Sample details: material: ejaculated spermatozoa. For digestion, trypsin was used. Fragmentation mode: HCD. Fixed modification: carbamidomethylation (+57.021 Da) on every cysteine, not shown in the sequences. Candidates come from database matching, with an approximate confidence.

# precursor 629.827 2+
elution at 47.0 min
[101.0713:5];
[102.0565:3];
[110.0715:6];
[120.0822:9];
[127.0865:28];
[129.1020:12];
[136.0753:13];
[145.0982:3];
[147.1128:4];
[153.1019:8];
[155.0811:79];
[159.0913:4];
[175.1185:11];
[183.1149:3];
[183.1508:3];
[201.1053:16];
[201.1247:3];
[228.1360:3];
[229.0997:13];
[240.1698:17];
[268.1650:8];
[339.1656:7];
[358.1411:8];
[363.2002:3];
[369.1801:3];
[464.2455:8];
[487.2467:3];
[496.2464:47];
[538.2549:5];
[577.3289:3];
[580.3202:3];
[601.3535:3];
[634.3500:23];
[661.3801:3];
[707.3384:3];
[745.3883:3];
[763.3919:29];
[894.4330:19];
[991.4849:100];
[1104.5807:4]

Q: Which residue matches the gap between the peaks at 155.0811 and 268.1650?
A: The two peaks differ by 113.0839; this matches leucine or isoleucine (L/I), residue mass 113.0841.

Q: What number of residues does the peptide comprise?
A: Peptide length = 12 residues.

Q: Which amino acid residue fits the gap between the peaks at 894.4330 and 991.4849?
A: The gap amounts to 97.0519; the matching residue is proline (P) at residue mass 97.0528.

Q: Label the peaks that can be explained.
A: 175.1185 (y1); 363.2002 (y3); 464.2455 (y4); 577.3289 (y5); 634.3500 (y6); 763.3919 (y7); 894.4330 (y8); 991.4849 (y9); 496.2464 (y9^2); 155.0811 (b2); 268.1650 (b3); 745.3883 (y7-H2O); 127.0865 (a2); 240.1698 (a3); 201.1053 (internal-PM-CO); 229.0997 (internal-PM); 358.1411 (internal-PME)

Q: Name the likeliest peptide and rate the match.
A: GPIPMEGLTTSR 99%

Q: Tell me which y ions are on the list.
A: y1, y3, y4, y5, y6, y7, y8 and y9.

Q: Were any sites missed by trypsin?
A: Missed cleavages: none.